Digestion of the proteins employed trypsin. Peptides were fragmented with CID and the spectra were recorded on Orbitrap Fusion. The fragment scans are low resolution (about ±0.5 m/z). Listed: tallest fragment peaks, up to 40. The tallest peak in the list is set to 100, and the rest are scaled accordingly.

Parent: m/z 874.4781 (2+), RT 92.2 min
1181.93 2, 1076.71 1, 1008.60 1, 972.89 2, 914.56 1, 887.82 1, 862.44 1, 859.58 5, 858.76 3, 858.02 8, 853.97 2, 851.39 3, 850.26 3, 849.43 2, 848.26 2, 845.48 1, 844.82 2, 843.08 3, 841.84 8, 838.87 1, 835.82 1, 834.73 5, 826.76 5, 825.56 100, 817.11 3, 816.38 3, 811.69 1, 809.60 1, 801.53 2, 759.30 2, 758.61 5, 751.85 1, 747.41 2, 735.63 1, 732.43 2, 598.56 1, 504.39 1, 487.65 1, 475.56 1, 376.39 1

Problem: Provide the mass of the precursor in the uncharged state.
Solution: 1746.942 Da; that is (m/z − 1.00728) times 2.

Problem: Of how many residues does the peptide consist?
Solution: Its length is 11 residues.

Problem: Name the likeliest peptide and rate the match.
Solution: (+229.16)-GLS(+79.97)EHNALLQK(+229.16), 99%

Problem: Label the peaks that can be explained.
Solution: 816.38: b5-NH3, 849.43: b6-H3PO4, 825.56: prec-H3PO4++

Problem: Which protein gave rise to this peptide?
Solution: Voltage-dependent N-type calcium channel subunit alpha-1B (Cacna1b, O55017), residues 2219 to 2229.

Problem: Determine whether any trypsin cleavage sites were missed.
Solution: No, none.